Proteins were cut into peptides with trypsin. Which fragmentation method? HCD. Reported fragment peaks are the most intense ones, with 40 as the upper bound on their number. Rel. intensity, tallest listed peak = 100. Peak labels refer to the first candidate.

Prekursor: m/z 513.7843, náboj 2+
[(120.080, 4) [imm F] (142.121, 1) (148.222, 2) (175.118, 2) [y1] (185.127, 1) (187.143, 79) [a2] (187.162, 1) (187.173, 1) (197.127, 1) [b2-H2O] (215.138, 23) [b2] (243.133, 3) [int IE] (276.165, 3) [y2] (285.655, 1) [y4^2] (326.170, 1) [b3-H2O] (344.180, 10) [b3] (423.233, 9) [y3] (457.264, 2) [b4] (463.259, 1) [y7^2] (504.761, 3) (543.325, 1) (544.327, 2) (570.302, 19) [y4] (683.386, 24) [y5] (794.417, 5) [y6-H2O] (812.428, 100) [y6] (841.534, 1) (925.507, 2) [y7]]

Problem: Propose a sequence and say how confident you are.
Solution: TIELFFTR
How sure: 99%